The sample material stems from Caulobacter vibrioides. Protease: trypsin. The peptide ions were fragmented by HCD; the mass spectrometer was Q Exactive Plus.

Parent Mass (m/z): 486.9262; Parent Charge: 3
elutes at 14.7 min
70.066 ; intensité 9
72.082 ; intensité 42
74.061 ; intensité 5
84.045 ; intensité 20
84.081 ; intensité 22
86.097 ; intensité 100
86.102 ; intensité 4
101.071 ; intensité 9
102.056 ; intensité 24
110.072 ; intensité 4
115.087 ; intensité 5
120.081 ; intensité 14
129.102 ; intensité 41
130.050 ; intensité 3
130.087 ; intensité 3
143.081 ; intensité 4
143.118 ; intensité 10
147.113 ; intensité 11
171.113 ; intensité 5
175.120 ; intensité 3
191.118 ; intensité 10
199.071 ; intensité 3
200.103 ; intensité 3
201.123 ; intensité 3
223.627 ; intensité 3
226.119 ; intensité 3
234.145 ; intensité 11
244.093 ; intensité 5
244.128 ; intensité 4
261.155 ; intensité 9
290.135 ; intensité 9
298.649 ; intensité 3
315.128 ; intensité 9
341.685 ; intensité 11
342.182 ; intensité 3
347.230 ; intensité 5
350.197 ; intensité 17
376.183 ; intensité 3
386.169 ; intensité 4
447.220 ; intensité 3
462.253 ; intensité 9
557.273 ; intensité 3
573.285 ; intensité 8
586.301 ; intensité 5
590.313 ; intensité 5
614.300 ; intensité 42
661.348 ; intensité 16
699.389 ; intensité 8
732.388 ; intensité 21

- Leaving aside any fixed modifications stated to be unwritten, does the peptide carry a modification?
  Modifications to report: none.

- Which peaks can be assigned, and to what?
  immonium L/I at 86.10, b7+ at 614.30, y1-H2O+ at 129.10, immonium K-NH3 at 84.08, y7+ at 732.39, immonium Q-NH3 at 84.05, y6+ at 661.35, y1+ at 147.11, y2+ at 234.15, internal GL-CO at 143.12, immonium Q at 101.07, internal AQD at 315.13, y4+ at 462.25, y5-NH3+ at 573.29, internal AA-CO at 115.09, y3+ at 347.23, y5+ at 590.31, a7+ at 586.30, y1++ at 74.06, internal QD at 244.09, internal GL at 171.11, internal AA at 143.08, internal AAQD at 386.17, b7-H2O++ at 298.65, b6+ at 557.27, internal AQ at 200.10, y1-NH3+ at 130.09, internal LS at 201.12

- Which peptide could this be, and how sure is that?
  {"TGRGGQGLAAQDLSK": "confident"}